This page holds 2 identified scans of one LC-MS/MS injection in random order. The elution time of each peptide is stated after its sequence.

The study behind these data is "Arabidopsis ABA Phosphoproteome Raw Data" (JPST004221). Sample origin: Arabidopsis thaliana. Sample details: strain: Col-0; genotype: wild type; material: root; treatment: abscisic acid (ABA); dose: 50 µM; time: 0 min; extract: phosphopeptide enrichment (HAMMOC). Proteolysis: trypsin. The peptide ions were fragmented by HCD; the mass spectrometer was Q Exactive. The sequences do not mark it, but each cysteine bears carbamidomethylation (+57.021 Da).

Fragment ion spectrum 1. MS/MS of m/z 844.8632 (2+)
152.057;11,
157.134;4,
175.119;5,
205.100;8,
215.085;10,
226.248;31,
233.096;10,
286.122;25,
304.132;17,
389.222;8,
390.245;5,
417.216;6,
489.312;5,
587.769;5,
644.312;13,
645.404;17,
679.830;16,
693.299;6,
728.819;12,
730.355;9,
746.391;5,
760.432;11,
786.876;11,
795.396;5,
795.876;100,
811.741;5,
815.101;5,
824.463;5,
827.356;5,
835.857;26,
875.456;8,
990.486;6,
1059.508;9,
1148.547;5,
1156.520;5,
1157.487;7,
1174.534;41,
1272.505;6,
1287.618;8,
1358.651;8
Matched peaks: 390.245 = y3, 489.312 = y4, 645.404 = y6, 760.432 = y7, 875.456 = y8, 990.486 = y9, 1157.487 = y10, 1272.505 = y11, 693.299 = y12^2, 728.819 = y13^2, 233.096 = b2, 304.132 = b3, 417.216 = b4, 1059.508 = y10-H3PO4, 1174.534 = y11-H3PO4, 587.769 = y11-H3PO4^2, 1287.618 = y12-H3PO4, 644.312 = y12-H3PO4^2, 1358.651 = y13-H3PO4, 679.830 = y13-H3PO4^2, 730.355 = y14-H3PO4^2, 215.085 = b2-H2O, 286.122 = b3-H2O, 205.100 = a2, 389.222 = a4, 795.876 = parent-H3PO4^2, 835.857 = parent-H2O^2
Best candidate: MTAIDS[Phospho]DDDGVVRSK (0.99)
Retention time: 45.2 min

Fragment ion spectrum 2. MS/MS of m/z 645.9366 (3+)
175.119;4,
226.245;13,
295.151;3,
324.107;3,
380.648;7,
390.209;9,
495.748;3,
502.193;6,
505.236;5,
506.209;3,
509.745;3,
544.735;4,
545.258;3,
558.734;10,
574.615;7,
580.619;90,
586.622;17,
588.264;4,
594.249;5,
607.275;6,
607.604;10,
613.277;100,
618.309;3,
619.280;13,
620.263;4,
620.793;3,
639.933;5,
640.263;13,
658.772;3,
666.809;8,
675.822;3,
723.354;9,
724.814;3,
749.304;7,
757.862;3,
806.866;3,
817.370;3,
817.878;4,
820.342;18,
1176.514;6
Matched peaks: 175.119 = y1, 390.209 = y3, 505.236 = y4, 620.263 = y5, 749.304 = y6, 820.342 = y7, 1176.514 = y10, 666.809 = y11^2, 723.354 = y12^2, 324.107 = b2, 380.648 = b5^2, 502.193 = b7^2, 558.734 = b8^2, 594.249 = b9^2, 658.772 = b10^2, 757.862 = y13-H3PO4^2, 506.209 = b4-H3PO4, 509.745 = b8-H3PO4^2, 724.814 = b12-H3PO4^2, 613.277 = parent-H3PO4^3, 639.933 = parent-H2O^3, 640.263 = parent-NH3^3
Best candidate: RS[Phospho]S[Phospho]LRENIAEDDTNR (0.99)
Retention time: 33.8 min